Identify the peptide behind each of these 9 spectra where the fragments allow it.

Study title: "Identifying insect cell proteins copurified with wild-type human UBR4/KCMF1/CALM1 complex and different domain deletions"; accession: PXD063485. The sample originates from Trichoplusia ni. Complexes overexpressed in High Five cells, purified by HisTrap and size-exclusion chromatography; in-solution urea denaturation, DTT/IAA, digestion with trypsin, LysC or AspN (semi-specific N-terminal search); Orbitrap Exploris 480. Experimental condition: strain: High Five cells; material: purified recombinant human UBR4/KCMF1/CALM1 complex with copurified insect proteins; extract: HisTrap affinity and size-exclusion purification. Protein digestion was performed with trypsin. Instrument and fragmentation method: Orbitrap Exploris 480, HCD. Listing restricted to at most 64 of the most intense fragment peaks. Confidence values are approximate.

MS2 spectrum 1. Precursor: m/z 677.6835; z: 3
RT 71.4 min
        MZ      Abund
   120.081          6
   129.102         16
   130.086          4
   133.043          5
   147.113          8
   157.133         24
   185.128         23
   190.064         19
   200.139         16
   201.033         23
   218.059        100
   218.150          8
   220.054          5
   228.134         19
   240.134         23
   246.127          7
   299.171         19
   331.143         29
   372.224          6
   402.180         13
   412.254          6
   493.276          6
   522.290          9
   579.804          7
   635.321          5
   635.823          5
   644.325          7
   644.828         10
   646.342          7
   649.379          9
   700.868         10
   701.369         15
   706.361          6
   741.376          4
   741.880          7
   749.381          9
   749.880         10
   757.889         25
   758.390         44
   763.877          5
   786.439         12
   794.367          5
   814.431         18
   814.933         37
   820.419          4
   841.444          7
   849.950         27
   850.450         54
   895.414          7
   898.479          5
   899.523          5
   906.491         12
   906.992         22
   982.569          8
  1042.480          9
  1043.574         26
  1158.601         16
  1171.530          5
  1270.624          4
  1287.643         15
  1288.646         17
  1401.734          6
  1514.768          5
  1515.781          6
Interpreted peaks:
147.113 y1+ +K
218.150 y2+ +A
493.276 y4+ +FQ
649.379 y5+ +R
786.439 y6+ +H
899.523 y7+ +L
1043.574 y9+ +GS
522.290 y9++
1158.601 y10+ +D
579.804 y10++
1287.643 y11+ +E
644.325 y11++
700.868 y12++ +L
1514.768 y13+ +N
757.889 y13++
814.431 y14++ +I
849.950 y15++ +A
906.491 y16++ +I
218.059 b2+ +GC(+57.02)
331.143 b3+ +I
402.180 b4+ +A
129.102 y1-H2O+
130.086 y1-NH3+
200.139 y2-H2O+
1270.624 y11-NH3+
635.321 y11-H2O++
749.381 y13-NH3++
841.444 y15-NH3++
190.064 a2+
157.133 int. IA-CO
185.128 int. IA
228.134 int. IN
299.171 int. AIN
412.254 int. IAIN
120.081 F immonium
133.043 C(cam) immonium
635.823 y11-H2O++ 13C
644.828 y11++ 13C
701.369 y12++ 13C
749.880 y13-NH3++ 13C
758.390 y13++ 13C
814.933 y14++ 13C
850.450 y15++ 13C
906.992 y16++ 13C
1288.646 y11+ 13C
1515.781 y13+ 13C
Peptide call: GC(+57.02)IAINLEDGSLHRFQAK at M+2 (0.99)
Residues the ladder does not order: G1-C2, G10-S11, F15-Q16

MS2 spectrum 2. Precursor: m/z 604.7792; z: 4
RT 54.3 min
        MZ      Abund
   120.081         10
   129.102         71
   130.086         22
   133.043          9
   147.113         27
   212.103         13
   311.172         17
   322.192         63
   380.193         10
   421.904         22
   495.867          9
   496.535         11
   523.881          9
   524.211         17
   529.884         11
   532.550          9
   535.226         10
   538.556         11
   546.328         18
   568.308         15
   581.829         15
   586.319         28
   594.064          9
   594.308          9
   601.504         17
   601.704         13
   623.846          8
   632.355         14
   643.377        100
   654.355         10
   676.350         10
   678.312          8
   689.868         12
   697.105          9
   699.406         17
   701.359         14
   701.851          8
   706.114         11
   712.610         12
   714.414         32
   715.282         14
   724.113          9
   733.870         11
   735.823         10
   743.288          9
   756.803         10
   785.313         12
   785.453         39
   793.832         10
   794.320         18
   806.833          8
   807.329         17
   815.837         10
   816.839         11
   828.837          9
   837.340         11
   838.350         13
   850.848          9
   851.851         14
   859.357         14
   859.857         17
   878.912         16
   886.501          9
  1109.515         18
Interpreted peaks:
147.113 y1+ +K
546.328 y5+
643.377 y6+ +P
322.192 y6++
714.414 y7+ +A
785.453 y8+ +A
886.501 y9+ +T
678.312 y13++
735.823 y14++ +D
815.837 y15++ +C(+57.02)
859.357 y16++ +S
586.319 b6+
699.406 b7+ +L
715.282 b13++
851.851 b16++ +TTA
129.102 y1-H2O+
130.086 y1-NH3+
806.833 y15-H2O++
850.848 y16-NH3++
568.308 b6-H2O+
756.803 b14-H2O++
807.329 b15-H2O++
212.103 int. PN
311.172 int. PNV
133.043 C(cam) immonium
859.857 y16++ 13C
Peptide call: KLSEAGLSC(+57.02)DDTNTTAAPNVSVK + a calcium ion in place of two protons (+37.947 Da) (site open) (0.90)
From protein: Protein purity of essence (LOC113494523, A0A7E5VK81)

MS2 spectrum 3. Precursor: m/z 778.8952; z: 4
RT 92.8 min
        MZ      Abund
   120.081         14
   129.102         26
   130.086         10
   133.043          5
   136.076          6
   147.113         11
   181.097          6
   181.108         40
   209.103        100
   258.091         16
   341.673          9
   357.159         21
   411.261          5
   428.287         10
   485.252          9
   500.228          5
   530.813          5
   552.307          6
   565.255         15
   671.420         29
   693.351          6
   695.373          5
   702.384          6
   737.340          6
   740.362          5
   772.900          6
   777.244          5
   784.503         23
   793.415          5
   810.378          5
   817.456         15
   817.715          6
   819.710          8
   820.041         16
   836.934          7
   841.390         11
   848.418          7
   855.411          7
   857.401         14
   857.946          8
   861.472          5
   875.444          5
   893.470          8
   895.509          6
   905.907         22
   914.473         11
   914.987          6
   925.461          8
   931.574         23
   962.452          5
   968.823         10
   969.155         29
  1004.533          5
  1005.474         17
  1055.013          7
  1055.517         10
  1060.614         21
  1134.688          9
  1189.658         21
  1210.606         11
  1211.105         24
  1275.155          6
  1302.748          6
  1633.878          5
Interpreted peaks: none
Peptide call: unassigned

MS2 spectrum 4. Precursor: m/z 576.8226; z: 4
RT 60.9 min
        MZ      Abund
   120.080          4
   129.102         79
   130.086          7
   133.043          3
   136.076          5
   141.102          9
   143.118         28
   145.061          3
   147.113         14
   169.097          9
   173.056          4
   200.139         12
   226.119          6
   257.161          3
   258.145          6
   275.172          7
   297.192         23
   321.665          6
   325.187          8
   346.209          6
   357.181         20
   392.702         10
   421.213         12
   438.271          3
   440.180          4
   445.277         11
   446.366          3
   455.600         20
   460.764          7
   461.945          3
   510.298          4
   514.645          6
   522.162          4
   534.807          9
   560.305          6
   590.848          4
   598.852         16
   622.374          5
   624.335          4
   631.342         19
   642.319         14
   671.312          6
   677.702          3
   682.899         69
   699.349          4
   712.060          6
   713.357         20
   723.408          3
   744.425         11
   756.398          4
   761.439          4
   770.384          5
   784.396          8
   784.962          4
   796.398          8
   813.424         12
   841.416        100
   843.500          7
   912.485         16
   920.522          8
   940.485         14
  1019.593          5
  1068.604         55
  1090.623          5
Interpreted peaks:
147.113 y1+ +K
275.172 y2+ +Q
346.209 y3+ +A
445.277 y4+ +V
560.305 y5+ +D
631.342 y6+ +A
744.425 y7+ +L
843.500 y8+ +V
1068.604 y10+ +PQ
534.807 y10++
598.852 y11++ +K
682.899 y13++ +PA
455.600 y13+++
712.060 y21+++
642.319 b5+
321.665 b5++
713.357 b6+ +A
357.181 b6++
784.396 b7+ +A
392.702 b7++
841.416 b8+ +G
421.213 b8++
940.485 b9+ +V
129.102 y1-H2O+
130.086 y1-NH3+
257.161 y2-H2O+
258.145 y2-NH3+
143.118 a1+
200.139 a2+
756.398 a7+
813.424 a8+
912.485 a9+
141.102 int. PA-CO
169.097 int. PA
226.119 int. PQ
297.192 int. PAK
325.187 int. PQV
438.271 int. PQVL
624.335 int. PQVLAD
Peptide call: (+57.02)-LGREEAAGVPAKPQVLADVAQK (0.60)

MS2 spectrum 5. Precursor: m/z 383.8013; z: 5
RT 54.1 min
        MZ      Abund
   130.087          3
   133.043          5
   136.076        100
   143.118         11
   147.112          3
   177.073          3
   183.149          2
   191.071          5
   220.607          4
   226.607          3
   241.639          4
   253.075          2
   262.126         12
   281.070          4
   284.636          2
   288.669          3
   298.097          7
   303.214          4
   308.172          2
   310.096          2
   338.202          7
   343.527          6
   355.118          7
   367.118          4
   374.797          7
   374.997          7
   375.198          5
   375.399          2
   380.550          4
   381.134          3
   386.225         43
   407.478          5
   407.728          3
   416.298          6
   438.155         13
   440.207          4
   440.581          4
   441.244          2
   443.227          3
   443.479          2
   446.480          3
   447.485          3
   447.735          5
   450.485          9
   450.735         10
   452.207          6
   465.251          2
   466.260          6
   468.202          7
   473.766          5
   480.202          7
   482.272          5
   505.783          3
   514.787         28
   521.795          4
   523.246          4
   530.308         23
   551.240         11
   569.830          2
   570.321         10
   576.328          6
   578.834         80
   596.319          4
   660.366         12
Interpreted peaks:
147.112 y1+ +K
303.214 y2+ +R
416.298 y3+ +I
576.328 y4+ +C(+57.02)
288.669 y4++
338.202 y5++ +V
473.766 y7++ +RD
530.308 y8++ +L
578.834 y9++ +P
386.225 y9+++
660.366 y10++ +Y
440.581 y10+++
130.087 y1-NH3+
465.251 y7-NH3++
521.795 y8-NH3++
569.830 y9-H2O++
570.321 y9-NH3++
298.097 int. C(+57.02)H
308.172 int. HGI
355.118 int. C(+57.02)HG
468.202 int. C(+57.02)HGI
482.272 int. PLRD
133.043 C(cam) immonium
136.076 Y immonium
Peptide call: (+57.02)-AC(+57.02)HGIYPLRDVC(+57.02)IRK (0.60) or AC(+57.02)H(+57.02)GIYPLRDVC(+57.02)IRK (0.10)
The peaks do not settle the modification site.

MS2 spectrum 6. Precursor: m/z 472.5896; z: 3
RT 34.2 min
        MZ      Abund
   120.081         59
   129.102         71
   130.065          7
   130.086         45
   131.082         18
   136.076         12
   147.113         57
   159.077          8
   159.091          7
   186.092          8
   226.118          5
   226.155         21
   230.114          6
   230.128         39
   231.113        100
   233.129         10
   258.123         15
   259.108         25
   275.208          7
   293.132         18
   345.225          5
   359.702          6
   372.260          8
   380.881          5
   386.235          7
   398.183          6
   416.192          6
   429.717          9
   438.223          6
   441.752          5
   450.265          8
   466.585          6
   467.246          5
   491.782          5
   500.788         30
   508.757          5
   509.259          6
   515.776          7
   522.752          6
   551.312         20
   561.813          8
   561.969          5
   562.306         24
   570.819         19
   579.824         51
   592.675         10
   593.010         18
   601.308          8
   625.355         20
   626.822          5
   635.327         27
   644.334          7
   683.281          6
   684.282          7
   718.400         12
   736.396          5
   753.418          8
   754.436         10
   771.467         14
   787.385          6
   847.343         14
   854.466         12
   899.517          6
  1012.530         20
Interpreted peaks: none
Peptide call: no confident match

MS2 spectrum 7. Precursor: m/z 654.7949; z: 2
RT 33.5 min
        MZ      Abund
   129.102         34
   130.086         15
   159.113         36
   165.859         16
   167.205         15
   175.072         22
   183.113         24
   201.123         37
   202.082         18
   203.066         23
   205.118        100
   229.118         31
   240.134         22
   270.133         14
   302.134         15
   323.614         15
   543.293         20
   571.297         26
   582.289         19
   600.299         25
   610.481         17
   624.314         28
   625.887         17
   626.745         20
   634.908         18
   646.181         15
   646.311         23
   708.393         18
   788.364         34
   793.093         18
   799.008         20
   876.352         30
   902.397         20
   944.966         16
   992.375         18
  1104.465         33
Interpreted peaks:
205.118 y2+ +SV
229.118 b2+ +LD
600.299 b5+ +QKN(+0.98)
788.364 b7+ +GM
902.397 b8+ +N
1104.465 b10+ +SD
302.134 y3-H2O+
582.289 b5-H2O+
201.123 a2+
Peptide call: LDQKN(+0.98)GMNSDSV (0.55)

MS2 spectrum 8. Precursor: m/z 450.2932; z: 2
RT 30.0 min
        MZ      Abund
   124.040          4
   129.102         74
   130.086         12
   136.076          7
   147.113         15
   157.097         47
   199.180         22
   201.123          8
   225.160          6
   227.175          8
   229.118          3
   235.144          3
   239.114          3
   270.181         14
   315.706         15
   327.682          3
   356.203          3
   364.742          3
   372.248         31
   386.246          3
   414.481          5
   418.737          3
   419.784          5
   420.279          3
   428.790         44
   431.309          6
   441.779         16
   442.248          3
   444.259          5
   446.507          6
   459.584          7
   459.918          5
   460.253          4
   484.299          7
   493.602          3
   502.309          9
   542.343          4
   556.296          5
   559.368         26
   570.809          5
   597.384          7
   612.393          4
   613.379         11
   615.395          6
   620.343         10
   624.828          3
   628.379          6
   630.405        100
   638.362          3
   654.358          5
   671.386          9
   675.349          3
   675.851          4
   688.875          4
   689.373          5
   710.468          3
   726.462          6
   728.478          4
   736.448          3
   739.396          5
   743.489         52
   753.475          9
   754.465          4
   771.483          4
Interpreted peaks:
147.113 y1+ +K
431.309 y3+ +RK
559.368 y4+ +Q
630.405 y5+ +A
315.706 y5++
743.489 y6+ +L
372.248 y6++
157.097 b1+ +(+43.01)-L
270.181 b2+ +L
753.475 b6+
130.086 y1-NH3+
542.343 y4-NH3+
613.379 y5-NH3+
726.462 y6-NH3+
736.448 b6-NH3+
129.102 a1+
441.779 precursor-NH3++
356.203 int. AQR
484.299 int. AQRK
Peptide call: (+43.01)-LLAQRKK (0.85)
From protein: 40S ribosomal protein S6 (LOC113503306, A0A7E5WJQ8)
Residues the ladder does not order: R5-K6

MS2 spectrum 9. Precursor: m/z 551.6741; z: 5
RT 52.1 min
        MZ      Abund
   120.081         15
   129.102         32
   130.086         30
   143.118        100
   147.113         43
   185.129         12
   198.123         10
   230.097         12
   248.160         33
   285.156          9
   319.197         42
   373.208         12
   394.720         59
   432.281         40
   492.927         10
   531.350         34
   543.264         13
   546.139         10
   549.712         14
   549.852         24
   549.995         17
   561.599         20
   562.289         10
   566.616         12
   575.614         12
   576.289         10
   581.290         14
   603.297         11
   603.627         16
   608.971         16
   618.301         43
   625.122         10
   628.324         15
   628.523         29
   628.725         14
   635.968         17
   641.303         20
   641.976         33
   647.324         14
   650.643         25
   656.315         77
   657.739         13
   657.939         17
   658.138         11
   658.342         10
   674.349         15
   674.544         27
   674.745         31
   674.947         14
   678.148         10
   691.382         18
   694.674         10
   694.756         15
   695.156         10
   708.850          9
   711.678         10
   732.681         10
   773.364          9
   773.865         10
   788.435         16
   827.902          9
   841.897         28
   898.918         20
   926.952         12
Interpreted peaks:
147.113 y1+ +K
248.160 y2+ +T
319.197 y3+ +A
432.281 y4+ +I
531.350 y5+ +V
691.382 y6+ +C(+57.02)
788.435 y7+ +P
394.720 y7++
285.156 b2+ +(+57.02)-IN
543.264 b13+++
575.614 b14+++ +P
926.952 b15++ +Q
618.301 b15+++
656.315 b16+++ +N
129.102 y1-H2O+
130.086 y1-NH3+
674.349 y6-NH3+
143.118 a1+
185.129 int. IA
Peptide call: (+57.02)-INHEGEVNRARYMPQNPC(+57.02)VIATK (0.35)